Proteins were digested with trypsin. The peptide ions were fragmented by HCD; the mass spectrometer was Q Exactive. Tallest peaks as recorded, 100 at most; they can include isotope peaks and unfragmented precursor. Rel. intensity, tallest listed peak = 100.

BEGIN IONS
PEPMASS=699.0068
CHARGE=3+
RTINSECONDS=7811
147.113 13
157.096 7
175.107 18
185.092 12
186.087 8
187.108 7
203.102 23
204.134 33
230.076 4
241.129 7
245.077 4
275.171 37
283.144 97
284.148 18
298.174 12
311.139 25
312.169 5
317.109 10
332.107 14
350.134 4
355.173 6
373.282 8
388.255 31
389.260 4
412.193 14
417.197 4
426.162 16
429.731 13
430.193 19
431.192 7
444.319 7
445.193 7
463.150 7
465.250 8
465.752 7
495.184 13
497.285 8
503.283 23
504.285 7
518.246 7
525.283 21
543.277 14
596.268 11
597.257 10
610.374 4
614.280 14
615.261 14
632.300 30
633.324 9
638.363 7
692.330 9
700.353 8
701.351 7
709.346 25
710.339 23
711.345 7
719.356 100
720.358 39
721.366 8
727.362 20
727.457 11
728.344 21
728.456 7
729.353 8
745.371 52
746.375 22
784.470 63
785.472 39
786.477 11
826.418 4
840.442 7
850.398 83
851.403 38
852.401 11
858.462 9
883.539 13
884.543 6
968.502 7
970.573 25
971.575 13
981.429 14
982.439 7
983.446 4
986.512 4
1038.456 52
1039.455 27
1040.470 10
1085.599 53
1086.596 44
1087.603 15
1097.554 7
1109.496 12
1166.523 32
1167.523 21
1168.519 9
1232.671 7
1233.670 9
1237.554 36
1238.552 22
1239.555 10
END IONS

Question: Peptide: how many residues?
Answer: Peptide length = 21 residues.

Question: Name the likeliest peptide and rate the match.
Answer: TTLSDNLIAGAGMMSEDLAGK (confidence 0.99)

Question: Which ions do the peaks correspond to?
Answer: 147.113 (y1), 175.107 (a2), 185.092 (b2-H2O), 186.087 (internal GAG), 187.108 (y2-NH3), 203.102 (b2), 204.134 (y2), 230.076 (internal DN), 245.077 (internal ED), 275.171 (y3), 298.174 (b3-H2O), 317.109 (internal SDN), 332.107 (internal SED), 388.255 (y4), 389.260 (y4 isotope), 417.197 (internal TLSD), 430.193 (internal LSDN), 445.193 (internal SEDL), 463.150 (internal MSED), 503.283 (y5), 504.285 (y5 isotope), 518.246 (b5), 614.280 (b6-H2O), 615.261 (b6-NH3), 719.356 (y7), 720.358 (y7 isotope), 721.366 (y7 2nd isotope), 727.362 (b7-H2O), 728.344 (b7-NH3), 729.353 (b7-NH3 isotope), 745.371 (b7), 746.375 (b7 isotope), 840.442 (b8-H2O), 850.398 (y8), 851.403 (y8 isotope), 852.401 (y8 2nd isotope), 858.462 (b8), 968.502 (b10-H2O), 981.429 (y9), 982.439 (y9 isotope), 983.446 (y9 2nd isotope), 986.512 (b10), 1038.456 (y10), 1039.455 (y10 isotope), 1097.554 (b12-NH3), 1109.496 (y11), 1166.523 (y12), 1167.523 (y12 isotope), 1168.519 (y12 2nd isotope), 1237.554 (y13), 1238.552 (y13 isotope), 1239.555 (y13 2nd isotope)

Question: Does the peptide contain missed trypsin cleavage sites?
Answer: Zero.

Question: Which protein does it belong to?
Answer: Elongation factor 2 (fusA, A0A1N5VJN9, Cuniculiplasma divulgatum), residues 35 to 55.